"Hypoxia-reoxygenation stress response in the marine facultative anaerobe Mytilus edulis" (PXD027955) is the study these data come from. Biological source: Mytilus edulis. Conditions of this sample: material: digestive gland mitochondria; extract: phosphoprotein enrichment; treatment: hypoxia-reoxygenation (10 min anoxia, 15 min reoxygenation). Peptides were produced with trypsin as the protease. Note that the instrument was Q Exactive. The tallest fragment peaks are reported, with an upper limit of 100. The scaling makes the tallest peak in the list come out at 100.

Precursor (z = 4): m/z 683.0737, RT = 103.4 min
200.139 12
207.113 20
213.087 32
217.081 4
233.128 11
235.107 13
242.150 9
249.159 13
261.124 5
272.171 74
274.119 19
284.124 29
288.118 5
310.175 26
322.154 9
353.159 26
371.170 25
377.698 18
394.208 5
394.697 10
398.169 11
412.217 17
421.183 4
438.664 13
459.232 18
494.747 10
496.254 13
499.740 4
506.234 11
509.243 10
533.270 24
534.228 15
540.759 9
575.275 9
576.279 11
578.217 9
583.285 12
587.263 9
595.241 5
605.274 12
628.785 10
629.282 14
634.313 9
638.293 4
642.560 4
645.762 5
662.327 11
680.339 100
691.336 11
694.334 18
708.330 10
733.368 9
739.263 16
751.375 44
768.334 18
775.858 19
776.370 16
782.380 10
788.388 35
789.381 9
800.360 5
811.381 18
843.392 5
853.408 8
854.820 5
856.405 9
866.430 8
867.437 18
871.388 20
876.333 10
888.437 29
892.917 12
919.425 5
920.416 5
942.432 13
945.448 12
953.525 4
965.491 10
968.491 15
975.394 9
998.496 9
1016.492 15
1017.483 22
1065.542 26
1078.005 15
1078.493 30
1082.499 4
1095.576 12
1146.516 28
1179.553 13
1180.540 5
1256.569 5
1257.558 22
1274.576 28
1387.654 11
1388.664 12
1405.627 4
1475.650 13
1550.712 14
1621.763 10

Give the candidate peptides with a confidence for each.
1. YPDAKPSWYAYIQEEHAPSWYK - near certain

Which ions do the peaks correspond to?
310.175 y2
496.254 y3
583.285 y4
680.339 y5
751.375 y6
888.437 y7
1017.483 y8
509.243 y8^2+
1146.516 y9
1274.576 y10
1387.654 y11
694.334 y11^2+
1550.712 y12
775.858 y12^2+
1621.763 y13
811.381 y13^2+
892.917 y14^2+
1078.005 y17^2+
261.124 b2
575.275 b5
945.448 b8
1179.553 b10
662.327 y5-H2O
733.368 y6-H2O
1256.569 y10-H2O
1257.558 y10-NH3
628.785 y10-H2O^2+
629.282 y10-NH3^2+
233.128 a2
284.124 internal-PDA
353.159 internal-PSW-H2O
371.170 internal-PSW
398.169 internal-YAY
412.217 internal-PDAK
421.183 internal-WYA
605.274 internal-PSWYA
768.334 internal-PSWYAY
1388.664 y11 13C

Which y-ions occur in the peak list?
y2, y3, y4, y5, y6, y7, y8, y9, y10, y11, y12, y13, y14 and y17.

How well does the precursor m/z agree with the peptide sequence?
The calculated value is m/z 683.0722, and the resulting error is +2.2 ppm.